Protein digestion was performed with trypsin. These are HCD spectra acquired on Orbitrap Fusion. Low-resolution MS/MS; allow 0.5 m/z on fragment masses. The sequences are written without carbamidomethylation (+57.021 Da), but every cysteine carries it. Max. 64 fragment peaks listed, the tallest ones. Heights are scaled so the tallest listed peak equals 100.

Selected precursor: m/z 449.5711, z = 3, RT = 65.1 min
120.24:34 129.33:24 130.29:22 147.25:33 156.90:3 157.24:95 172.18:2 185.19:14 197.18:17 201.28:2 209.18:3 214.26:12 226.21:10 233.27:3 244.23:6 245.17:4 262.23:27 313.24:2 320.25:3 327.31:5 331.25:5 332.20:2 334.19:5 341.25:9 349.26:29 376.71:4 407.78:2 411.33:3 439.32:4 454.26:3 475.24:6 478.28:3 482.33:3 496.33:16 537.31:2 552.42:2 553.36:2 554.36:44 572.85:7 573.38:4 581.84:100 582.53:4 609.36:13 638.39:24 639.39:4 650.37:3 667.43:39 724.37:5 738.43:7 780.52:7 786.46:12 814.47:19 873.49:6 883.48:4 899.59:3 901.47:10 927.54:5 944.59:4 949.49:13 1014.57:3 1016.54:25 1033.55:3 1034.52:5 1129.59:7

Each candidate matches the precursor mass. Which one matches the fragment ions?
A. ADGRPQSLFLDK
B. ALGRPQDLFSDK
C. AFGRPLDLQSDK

The answer is B. b and y ions matched in the spectrum: 6 for A, 13 for B and 4 for C.

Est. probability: 0.99
Matched peaks: 120.24 immonium F | 147.25 y1 | 157.24 a2 | 185.19 b2 | 214.26 a3 | 244.23 y2-H2O | 262.23 y2 | 331.25 y3-H2O | 349.26 y3 | 475.24 y8²⁺ | 496.33 y4 | 572.85 y10-H2O²⁺ | 581.84 y10²⁺ | 609.36 y5 | 638.39 y11²⁺ | 724.37 y6 | 738.43 b7 | 949.49 y8